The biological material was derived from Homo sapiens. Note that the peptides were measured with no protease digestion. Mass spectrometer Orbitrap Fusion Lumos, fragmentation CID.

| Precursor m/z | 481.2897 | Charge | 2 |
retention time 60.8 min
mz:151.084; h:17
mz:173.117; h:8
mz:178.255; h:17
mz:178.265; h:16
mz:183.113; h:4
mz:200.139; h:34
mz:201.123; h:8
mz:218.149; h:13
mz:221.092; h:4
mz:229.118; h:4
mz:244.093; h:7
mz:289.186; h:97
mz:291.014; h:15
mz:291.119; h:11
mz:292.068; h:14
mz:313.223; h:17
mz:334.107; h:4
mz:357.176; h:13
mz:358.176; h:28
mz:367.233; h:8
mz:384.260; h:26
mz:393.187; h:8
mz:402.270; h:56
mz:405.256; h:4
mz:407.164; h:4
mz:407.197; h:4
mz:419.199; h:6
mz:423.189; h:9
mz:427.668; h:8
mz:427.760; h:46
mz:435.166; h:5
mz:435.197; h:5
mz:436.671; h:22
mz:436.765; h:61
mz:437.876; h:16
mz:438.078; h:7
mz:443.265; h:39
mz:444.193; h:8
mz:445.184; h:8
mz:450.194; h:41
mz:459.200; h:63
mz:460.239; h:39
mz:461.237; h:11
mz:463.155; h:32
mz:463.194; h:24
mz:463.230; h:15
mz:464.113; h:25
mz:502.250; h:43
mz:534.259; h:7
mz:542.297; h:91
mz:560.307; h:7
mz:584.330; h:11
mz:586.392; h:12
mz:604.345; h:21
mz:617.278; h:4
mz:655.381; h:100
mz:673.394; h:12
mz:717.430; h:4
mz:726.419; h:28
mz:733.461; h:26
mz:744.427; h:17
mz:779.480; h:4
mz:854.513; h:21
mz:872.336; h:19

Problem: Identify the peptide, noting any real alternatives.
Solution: EVFLAIAKA [99%]

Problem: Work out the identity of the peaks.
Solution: 200.139 is y2-H2O+, 201.123 is a2+, 218.149 is y2+, 229.118 is b2+, 289.186 is y3+, 313.223 is int(IAK), 358.176 is b3-H2O+, 367.233 is y7++, 384.260 is y4-H2O+, 402.270 is y4+, 427.760 is b8-H2O++, 436.765 is b8++, 542.297 is b5-H2O+, 560.307 is b5+, 586.392 is y6+, 655.381 is b6-H2O+, 673.394 is b6+, 726.419 is b7-H2O+, 733.461 is y7+, 744.427 is b7+, 854.513 is b8-H2O+